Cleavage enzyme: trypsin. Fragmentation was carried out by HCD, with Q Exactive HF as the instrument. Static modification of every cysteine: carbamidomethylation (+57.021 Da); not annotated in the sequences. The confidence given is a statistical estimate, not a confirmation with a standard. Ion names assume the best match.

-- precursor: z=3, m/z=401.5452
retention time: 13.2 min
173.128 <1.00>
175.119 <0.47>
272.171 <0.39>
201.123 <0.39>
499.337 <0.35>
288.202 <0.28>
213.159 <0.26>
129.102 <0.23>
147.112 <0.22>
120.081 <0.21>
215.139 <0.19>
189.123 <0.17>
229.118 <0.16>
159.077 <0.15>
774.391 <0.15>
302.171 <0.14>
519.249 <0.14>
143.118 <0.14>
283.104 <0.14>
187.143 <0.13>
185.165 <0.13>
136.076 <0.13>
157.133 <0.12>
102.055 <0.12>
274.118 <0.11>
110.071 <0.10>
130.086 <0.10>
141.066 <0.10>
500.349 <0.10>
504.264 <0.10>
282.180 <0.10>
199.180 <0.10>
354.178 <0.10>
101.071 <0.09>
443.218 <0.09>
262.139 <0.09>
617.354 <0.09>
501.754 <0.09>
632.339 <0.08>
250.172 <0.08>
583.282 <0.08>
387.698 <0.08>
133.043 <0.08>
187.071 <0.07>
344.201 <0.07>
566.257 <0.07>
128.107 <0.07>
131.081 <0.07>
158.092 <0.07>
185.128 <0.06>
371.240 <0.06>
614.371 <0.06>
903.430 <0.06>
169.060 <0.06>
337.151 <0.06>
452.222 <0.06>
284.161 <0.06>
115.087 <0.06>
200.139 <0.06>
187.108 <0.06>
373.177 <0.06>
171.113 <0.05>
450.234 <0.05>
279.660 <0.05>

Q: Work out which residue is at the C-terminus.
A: Lysine, i.e. K.

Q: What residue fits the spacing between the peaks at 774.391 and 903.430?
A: The distance between the peaks is 129.039, which fits the residue mass of glutamate (E), 129.043.

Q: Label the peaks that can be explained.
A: {"102.055": "immonium E", "129.102": "y1-H2O", "130.086": "y1-NH3", "133.043": "immonium C(cam)", "147.112": "y1", "173.128": "a2", "201.123": "b2", "250.172": "y4²⁺", "282.180": "b3-H2O", "387.698": "y6²⁺", "443.218": "y7-H2O²⁺", "452.222": "y7²⁺", "499.337": "y4", "501.754": "y8²⁺", "614.371": "y5", "774.391": "y6", "903.430": "y7"}

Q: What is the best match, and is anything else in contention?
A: SIVECDPVRK
Estimated confidence: confident

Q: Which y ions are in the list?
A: y1, y4, y5, y6, y7 and y8.

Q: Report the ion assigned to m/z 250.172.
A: Assignment for m/z 250.172: y4²⁺, i.e. the last 4 residues (PVRK), charge 2+.